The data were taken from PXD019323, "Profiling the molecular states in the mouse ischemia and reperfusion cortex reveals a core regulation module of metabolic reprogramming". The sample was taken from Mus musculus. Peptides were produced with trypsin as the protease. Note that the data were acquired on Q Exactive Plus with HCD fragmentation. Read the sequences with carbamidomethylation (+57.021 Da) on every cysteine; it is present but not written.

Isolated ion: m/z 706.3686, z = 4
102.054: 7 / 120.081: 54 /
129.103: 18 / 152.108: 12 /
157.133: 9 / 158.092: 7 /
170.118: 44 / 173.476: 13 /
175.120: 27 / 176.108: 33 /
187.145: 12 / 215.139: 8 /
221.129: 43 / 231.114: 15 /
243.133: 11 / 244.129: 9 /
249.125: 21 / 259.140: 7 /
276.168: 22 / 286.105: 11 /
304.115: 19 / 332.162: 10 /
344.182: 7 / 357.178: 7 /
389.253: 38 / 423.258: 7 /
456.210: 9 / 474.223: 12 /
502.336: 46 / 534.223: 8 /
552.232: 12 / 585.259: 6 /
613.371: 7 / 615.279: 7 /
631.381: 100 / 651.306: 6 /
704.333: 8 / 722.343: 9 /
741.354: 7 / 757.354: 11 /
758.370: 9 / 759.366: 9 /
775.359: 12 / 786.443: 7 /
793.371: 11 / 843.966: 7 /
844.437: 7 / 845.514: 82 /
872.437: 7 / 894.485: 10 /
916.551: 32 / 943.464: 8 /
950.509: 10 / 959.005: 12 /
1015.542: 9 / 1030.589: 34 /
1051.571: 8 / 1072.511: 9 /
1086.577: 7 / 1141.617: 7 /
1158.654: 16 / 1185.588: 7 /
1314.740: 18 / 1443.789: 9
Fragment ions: 175.120 -> y1 +R, 276.168 -> y2 +T, 389.253 -> y3 +L, 502.336 -> y4 +I, 631.381 -> y5 +E, 845.514 -> y6 +K[+86.0368], 423.258 -> y6++, 916.551 -> y7 +A, 1030.589 -> y8 +N, 1158.654 -> y9 +Q, 1314.740 -> y11 +GV, 1443.789 -> y12 +E, 786.443 -> y13++ +K, 843.966 -> y14++ +D, 894.485 -> y15++ +T, 959.005 -> y16++ +E, 1015.542 -> y17++ +I, 1086.577 -> y19++ +AA, 249.125 -> b2 +FT, 552.232 -> b5 +TSD, 651.306 -> b6 +V, 722.343 -> b7 +A, 793.371 -> b8 +A, 158.092 -> y1-NH3, 259.140 -> y2-NH3, 613.371 -> y5-H2O, 1141.617 -> y9-NH3, 231.114 -> b2-H2O, 332.162 -> b3-H2O, 534.223 -> b5-H2O, 704.333 -> b7-H2O, 775.359 -> b8-H2O, 221.129 -> a2, 187.145 -> int LT-CO, 215.139 -> int LT, 243.133 -> int IE, 244.129 -> int DK, 286.105 -> int TSD-H2O, 304.115 -> int TSD, 344.182 -> int K[+86.0368]E, 357.178 -> int DVAA, 474.223 -> int ETDK, 102.054 -> immonium E, 120.081 -> immonium F
Peptide: FTTSDVAAIETDKEGVQNAK[+86.0368]EILTR
Chance of being right: 0.90
Other possibilities: none close
Cleavages seen: 20 of 24 | Source protein: Hexokinase-1 (Hk1, P17710) | Position in protein: 390-414 | Species: Mus musculus